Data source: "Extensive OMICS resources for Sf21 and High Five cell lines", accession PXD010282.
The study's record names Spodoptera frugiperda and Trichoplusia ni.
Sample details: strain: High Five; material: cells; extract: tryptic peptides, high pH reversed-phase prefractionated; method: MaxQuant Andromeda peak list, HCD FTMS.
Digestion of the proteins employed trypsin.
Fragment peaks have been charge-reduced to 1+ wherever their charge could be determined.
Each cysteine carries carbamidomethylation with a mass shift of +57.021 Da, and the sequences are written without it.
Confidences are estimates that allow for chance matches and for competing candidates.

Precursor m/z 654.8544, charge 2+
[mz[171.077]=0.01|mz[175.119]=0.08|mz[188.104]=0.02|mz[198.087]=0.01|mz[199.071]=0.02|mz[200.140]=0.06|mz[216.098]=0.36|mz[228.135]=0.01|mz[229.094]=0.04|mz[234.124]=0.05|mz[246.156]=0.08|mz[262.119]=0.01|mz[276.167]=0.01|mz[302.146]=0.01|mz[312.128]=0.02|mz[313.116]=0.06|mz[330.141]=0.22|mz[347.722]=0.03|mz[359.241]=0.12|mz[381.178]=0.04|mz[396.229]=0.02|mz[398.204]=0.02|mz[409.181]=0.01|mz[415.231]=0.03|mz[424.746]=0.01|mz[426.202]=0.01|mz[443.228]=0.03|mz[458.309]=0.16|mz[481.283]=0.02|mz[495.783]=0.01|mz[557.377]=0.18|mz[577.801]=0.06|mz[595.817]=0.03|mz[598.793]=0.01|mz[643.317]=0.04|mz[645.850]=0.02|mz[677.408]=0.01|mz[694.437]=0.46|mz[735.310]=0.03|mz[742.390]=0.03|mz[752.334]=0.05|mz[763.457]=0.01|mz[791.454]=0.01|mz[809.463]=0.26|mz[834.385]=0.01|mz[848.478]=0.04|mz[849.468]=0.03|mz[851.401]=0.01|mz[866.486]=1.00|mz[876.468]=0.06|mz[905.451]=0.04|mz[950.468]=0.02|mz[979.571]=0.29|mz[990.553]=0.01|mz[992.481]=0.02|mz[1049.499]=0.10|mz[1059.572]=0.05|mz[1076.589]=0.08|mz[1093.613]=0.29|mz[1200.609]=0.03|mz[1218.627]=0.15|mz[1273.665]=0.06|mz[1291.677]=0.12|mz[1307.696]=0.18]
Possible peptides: {"TNNLGN[Deamidated]HVVIAR": "99%"}
Modified residues: deamidation on N6
Molecular formula: C55H93N19O18
Calculated mass: 1307.6946 Da
Cleavages seen: 10 of 11
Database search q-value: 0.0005
Stretches of unproven order: T1-N2
Annotated peaks:
175.119: y1+
188.104: a2+
198.087: b2-H2O+
199.071: b2-NH3+
200.140: int NL-CO
216.098: b2+
228.135: int NL
229.094: int NN
246.156: y2+
302.146: a3+
312.128: b3-H2O+
313.116: b3-NH3+
330.141: b3+
347.722: y6++
359.241: y3+
409.181: int GN[Deamidated]HV
415.231: a4+
426.202: b8++
443.228: b4+
458.309: y4+
557.377: y5+
595.817: y11-NH3++
645.850: precursor-H2O++
677.408: y6-NH3+
694.437: y6+
735.310: b7-NH3+
752.334: b7+
809.463: y7+
851.401: b8+
866.486: y8+
950.468: b9+
979.571: y9+
1076.589: y10-NH3+
1093.613: y10+